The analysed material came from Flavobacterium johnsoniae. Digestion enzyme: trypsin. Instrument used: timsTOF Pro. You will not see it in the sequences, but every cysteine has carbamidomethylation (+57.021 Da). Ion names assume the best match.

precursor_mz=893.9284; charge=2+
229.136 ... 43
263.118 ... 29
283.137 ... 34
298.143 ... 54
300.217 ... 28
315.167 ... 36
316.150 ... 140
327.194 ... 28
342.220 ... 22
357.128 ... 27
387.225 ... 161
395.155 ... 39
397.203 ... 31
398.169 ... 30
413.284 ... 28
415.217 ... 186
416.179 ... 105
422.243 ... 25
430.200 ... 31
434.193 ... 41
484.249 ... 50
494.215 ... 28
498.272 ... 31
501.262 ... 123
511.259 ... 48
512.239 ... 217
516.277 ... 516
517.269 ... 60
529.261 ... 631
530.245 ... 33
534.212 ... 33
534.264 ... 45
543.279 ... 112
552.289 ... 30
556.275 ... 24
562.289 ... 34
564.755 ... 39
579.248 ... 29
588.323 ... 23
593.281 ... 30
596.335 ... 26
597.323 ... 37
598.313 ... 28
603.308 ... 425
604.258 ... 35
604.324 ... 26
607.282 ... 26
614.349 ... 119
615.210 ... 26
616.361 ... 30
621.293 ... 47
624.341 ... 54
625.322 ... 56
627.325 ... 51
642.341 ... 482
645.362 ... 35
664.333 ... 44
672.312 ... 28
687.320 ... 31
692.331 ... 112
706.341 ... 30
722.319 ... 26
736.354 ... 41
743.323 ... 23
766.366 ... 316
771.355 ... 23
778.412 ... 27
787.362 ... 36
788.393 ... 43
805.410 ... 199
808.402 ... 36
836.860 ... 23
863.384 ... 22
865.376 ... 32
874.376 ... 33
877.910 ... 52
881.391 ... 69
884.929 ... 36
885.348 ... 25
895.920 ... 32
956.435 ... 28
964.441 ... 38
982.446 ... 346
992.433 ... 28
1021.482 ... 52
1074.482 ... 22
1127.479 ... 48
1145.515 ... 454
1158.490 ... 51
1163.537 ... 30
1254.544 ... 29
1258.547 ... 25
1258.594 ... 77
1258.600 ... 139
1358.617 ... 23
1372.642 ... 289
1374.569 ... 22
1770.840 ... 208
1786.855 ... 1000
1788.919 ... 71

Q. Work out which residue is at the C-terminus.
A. It is lysine (K).

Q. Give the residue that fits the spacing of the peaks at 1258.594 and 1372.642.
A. The separation is 114.048, consistent with asparagine (N) at residue mass 114.043.

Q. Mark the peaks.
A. y5 at 516.277, y6 +S at 603.308, y7 +Y at 766.366, y8 +D at 881.391, y9 +T at 982.446, y10 +Y at 1145.515, y11 +I at 1258.594, y12 +N at 1372.642, y13²⁺ +V at 736.354, b3 +ISD at 316.150, b4 +V at 415.217, b5 +N at 529.261, b6 +I at 642.341, b7 +Y at 805.410, b9 +TD at 1021.482, y5-H2O at 498.272, y8-H2O at 863.384, y9-H2O at 964.441, y11-NH3²⁺ at 621.293, b3-H2O at 298.143, b4-H2O at 397.203, b5-NH3 at 512.239, b6-H2O at 624.341, b6-NH3 at 625.322, b11-NH3 at 1254.544, a4 at 387.225, a6 at 614.349, precursor-H2O²⁺ at 884.929, precursor at 1786.855, PAN internal at 283.137, SDVN internal at 416.179

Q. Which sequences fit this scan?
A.
1) ISDVNIYTDYSPANSK - high

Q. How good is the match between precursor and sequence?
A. Theoretical m/z = 893.9283, thus error = +0.1 ppm.

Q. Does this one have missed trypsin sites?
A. Missed cleavages: none.